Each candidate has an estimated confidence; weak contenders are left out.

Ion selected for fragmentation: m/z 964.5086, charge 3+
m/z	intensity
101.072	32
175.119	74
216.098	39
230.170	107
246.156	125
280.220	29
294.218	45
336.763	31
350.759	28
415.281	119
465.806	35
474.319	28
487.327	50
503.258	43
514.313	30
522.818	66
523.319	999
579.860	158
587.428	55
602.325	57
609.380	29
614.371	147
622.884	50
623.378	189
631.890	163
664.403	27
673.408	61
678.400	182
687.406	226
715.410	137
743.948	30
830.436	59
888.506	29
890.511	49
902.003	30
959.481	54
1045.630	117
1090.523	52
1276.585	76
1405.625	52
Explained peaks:
101.072,imm Q
175.119,y1+
216.098,internal SQ
230.170,tag ion
246.156,y2+
294.218,b1++
350.759,b2++
415.281,b3++
465.806,b4++
503.258,y4+
514.313,b5-H2O++
523.319,b5++
579.860,b6++
587.428,b1+
602.325,y5+
614.371,b7-H2O++
623.378,b7++
678.400,b8-H2O++
687.406,b8++
715.410,y6+
743.948,b9++
830.436,y7+
959.481,y8+
1045.630,b5+
1090.523,y9+
1276.585,y11+
1405.625,y12+
Peptide call: (tmt)-K(tmt)LETDISQIQ(deam)GEMEDIVQEAR
Posterior probability: 0.98
Mods: a TMT 6/10/11-plex tag on the N-terminus, a TMT 6/10/11-plex tag on K1 and deamidation on Q10
Elemental formula: C117[13C]8H209N29[15N]2O44S
Calculated monoisotopic mass: 2890.4999 Da
Mass error: +1.4 ppm
Matched intensity: 84%
Bond coverage: 18 of 20
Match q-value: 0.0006
Order not fixed by the main ion series: G11-E12, Q18-E19

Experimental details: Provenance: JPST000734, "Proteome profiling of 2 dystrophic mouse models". Species: Mus musculus. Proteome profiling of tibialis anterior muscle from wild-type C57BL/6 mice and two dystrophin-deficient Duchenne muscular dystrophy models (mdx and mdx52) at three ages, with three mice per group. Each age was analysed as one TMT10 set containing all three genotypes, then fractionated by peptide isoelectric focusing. Recorded for this sample: strain: C57BL/6 background; material: tibialis anterior muscle; health: mixed: healthy and Duchenne muscular dystrophy models; time: 80 weeks of age; multiplexed genotypes: wild type, mdx, mdx52 (3 mice each); fraction: IEF fraction 19. The proteins were cleaved with trypsin. Fragmentation: HCD; instrument: Q Exactive.